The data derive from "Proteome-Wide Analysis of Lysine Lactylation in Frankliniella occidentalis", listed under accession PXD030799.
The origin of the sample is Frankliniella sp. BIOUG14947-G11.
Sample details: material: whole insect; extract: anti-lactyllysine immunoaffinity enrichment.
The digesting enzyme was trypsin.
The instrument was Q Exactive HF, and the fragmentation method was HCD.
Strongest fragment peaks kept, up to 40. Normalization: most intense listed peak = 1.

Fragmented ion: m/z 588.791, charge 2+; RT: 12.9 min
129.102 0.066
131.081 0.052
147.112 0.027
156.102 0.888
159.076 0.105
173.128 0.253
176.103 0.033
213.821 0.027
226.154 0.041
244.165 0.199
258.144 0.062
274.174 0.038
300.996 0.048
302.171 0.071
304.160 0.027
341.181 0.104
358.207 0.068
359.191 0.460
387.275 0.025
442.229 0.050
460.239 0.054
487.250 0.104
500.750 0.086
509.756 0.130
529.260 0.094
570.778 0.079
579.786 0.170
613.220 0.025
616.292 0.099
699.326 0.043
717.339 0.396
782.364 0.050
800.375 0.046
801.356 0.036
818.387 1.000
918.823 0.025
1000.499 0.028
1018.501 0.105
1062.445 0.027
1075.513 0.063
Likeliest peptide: TGK[Lactyl]TTEENPK
Certainty: good, 90%
PTMs: lactylation on K3
Molecular formula: C48H81N13O21
Theoretical neutral mass: 1175.5670 Da
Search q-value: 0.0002
Neutral mass: 1175.567 Da
Peak annotations:
129.102 0.066 <y_1-H2O+>
131.081 0.052 <a_2+>
147.112 0.027 <y_1+>
156.102 0.888 <unknown>
159.076 0.105 <b_2+>
173.128 0.253 <unknown>
176.103 0.033 <unknown>
213.821 0.027 <unknown>
226.154 0.041 <y_2-H2O+>
244.165 0.199 <y_2+>
258.144 0.062 <int(GK[Lactyl])>
274.174 0.038 <int(K[Lactyl]T-CO)>
300.996 0.048 <unknown>
302.171 0.071 <int(K[Lactyl]T)>
304.160 0.027 <unknown>
341.181 0.104 <b_3-H2O+>
358.207 0.068 <y_3+>
359.191 0.460 <b_3+>
387.275 0.025 <unknown>
442.229 0.050 <b_4-H2O+>
460.239 0.054 <b_4+>
487.250 0.104 <y_4+>
500.750 0.086 <y_8-H2O++>
509.756 0.130 <y_8++>
529.260 0.094 <y_9-H2O++>
570.778 0.079 <unknown>
579.786 0.170 <parent-H2O++>
613.220 0.025 <unknown>
616.292 0.099 <y_5+>
699.326 0.043 <y_6-H2O+>
717.339 0.396 <y_6+>
782.364 0.050 <unknown>
800.375 0.046 <y_7-H2O+>
801.356 0.036 <b_7-H2O+>
818.387 1.000 <y_7+>
918.823 0.025 <unknown>
1000.499 0.028 <y_8-H2O+>
1018.501 0.105 <y_8+>
1062.445 0.027 <unknown>
1075.513 0.063 <unknown>